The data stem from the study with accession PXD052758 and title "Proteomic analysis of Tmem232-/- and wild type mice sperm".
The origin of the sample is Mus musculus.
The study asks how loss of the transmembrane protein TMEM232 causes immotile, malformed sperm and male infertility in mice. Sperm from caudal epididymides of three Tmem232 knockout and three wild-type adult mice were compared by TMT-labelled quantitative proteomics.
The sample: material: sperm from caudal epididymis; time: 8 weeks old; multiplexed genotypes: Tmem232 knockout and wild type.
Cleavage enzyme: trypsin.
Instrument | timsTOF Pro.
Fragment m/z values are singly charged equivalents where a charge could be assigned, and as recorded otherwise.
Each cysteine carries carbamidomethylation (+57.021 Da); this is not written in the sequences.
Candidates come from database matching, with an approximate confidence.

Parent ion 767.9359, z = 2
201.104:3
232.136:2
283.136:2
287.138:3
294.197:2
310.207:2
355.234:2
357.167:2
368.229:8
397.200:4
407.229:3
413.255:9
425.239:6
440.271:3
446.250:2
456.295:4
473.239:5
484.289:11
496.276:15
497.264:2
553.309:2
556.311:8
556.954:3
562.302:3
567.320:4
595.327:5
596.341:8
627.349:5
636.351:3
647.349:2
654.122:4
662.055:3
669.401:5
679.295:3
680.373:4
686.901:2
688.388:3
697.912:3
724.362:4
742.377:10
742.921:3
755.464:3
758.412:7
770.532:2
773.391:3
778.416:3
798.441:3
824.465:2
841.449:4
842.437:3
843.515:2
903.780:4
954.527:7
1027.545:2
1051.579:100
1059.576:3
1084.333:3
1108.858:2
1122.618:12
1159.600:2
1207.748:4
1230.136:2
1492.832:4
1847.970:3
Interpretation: LLWAPLVDAVYFK (confidence 0.99)
Modifications: none; Precursor error: -1.5 ppm; Share of listed intensity explained: 54%; Cleavages seen: 7 of 12; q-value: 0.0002; From protein: Acetyl-coenzyme A transporter 1 (Slc33a1, Q99J27); Position in protein: 123-135; Protein's organism: Mus musculus; Order taken from the database: L1-W3, V10-K13
Peak annotations: 413.26 = b3, 425.24 = internal PLVD, 456.30 = a4, 484.29 = b4, 496.28 = internal PLVDA, 556.31 = y4, 627.35 = y5, 724.36 = y6-H2O, 742.38 = y6, 841.45 = y7, 954.53 = y8, 1051.58 = y9, 1122.62 = y10